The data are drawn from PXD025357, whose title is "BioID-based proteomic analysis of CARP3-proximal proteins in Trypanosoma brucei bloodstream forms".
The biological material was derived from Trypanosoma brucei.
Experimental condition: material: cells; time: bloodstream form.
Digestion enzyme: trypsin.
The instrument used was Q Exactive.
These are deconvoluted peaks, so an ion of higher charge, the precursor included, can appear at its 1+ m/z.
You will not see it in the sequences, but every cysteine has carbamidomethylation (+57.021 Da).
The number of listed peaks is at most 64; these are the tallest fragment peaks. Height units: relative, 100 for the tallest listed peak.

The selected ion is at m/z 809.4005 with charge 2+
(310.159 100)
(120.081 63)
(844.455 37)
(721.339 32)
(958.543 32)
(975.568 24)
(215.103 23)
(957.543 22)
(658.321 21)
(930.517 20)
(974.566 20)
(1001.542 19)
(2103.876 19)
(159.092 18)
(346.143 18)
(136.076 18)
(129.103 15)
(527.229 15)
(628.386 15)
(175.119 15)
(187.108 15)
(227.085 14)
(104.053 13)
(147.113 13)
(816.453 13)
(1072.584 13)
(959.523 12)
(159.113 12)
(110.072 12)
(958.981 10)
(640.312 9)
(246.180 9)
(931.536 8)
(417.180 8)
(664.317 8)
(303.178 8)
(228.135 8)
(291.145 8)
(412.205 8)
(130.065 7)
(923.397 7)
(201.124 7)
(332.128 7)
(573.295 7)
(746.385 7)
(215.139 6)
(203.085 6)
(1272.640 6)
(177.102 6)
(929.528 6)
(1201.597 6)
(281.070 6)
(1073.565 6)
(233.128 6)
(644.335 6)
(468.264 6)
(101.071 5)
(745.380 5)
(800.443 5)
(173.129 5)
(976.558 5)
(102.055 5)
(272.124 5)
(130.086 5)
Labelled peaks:
215.103: b2
930.517: y8
1001.542: y9
159.092: W immonium
346.143: b3
129.103: y1-H2O
628.386: y5
187.108: a2
104.053: M immonium
147.113: y1
1072.584: y10
246.180: y2
417.180: b4
332.128: int MAE
1272.640: y12
1201.597: y11
102.055: E immonium
272.124: int AEA
130.086: y1-NH3
Suggested sequence: DVMAEAASTNPWVVK (0.99)
Mods: none
Elemental formula: C71H112N18O23S
Precursor mass error: -0.2 ppm
Share of listed intensity explained: 26%
Cleavages seen: 9 of 14
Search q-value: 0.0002
Protein: non-specific serine/threonine protein kinase (Tb07.10C21.210, Q582J2)
Protein positions: 121-135
Precursor neutral mass: 1616.786 Da